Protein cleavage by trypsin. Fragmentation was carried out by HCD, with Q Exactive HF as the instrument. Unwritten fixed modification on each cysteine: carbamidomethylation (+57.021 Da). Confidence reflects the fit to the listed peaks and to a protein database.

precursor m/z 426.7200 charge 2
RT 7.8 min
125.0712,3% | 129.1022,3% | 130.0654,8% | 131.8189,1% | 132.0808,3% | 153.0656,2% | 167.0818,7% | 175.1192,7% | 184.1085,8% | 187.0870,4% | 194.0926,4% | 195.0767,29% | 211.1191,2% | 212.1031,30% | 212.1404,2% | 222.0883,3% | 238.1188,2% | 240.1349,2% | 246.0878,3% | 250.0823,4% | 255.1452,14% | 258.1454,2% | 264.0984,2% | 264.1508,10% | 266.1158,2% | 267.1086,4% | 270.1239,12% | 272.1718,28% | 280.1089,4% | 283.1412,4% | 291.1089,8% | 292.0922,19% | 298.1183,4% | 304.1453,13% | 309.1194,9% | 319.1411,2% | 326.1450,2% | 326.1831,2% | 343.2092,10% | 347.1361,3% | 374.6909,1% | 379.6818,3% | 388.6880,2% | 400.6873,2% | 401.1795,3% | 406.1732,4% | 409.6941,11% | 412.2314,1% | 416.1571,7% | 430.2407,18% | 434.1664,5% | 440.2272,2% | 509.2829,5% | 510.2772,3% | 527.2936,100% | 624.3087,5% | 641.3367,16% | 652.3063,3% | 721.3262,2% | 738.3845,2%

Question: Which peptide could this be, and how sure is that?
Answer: NPNPSAPR
Chance of being right: 0.99
Alternative assignments: none close

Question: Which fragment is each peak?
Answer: 175.12 (y1), 184.11 (a2), 194.09 (b2-H2O), 195.08 (b2-NH3), 212.10 (b2), 255.15 (y2-NH3), 264.15 (y5++), 272.17 (y2), 309.12 (b3-NH3), 326.15 (b3), 326.18 (y3-NH3), 343.21 (y3), 406.17 (b4-NH3), 412.23 (y4-H2O), 430.24 (y4), 509.28 (y5-H2O), 527.29 (y5), 624.31 (y6-NH3), 641.34 (y6), 738.38 (y7)

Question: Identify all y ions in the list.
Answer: y1, y2, y3, y4, y5, y6 and y7.

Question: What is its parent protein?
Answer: Alpha-2-antiplasmin (SERPINF2, P08697), residues 435 to 442.

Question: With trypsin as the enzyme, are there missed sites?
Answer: It has none.

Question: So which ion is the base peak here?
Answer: The signal at m/z 527.2936 is annotated y5: the last 5 residues (PSAPR), charge 1+.